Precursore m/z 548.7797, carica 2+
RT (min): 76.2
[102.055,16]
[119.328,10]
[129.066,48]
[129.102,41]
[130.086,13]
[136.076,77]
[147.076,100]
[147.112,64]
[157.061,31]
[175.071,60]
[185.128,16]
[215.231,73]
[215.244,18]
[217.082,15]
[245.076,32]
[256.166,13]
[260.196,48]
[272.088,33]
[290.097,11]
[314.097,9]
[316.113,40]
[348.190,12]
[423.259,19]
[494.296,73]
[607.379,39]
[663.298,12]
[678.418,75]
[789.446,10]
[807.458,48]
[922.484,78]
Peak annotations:
- 147.112: y1 +K
- 260.196: y2 +L
- 423.259: y3 +Y
- 494.296: y4 +A
- 607.379: y5 +I
- 678.418: y6 +A
- 807.458: y7 +E
- 922.484: y8 +D
- 175.071: b2 +SS
- 290.097: b3 +D
- 129.102: y1-H2O
- 130.086: y1-NH3
- 789.446: y7-H2O
- 157.061: b2-H2O
- 272.088: b3-H2O
- 147.076: a2
- 185.128: internal AI
- 217.082: internal DE-CO
- 245.076: internal DE
- 256.166: internal AIA
- 316.113: internal DEA
- 348.190: internal IAY
- 102.055: imm(E)
- 136.076: imm(Y)
Candidate peptides: {"SSDEAIAYLK": "99%"}
Calculated monoisotopic mass: 1095.5448 Da; Precursor mass error: +0.0 ppm; Share of listed intensity explained: 85%; Backbone bonds with an ion: 8 of 9; Source protein: Aspartyl/glutamyl-tRNA(Asn/Gln) amidotransferase subunit B (gatB, B9LA32); Measured neutral mass: 1095.545 Da; Order not fixed by the main ion series: none

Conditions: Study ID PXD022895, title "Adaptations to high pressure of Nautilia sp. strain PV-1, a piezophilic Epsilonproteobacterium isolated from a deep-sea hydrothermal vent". Source organism: Nautilia sp. PV-1. Conditions of this sample: strain: PV-1; material: cells; genome: NZ_CP026530. The protease here was trypsin. These spectra were measured on Q Exactive HF.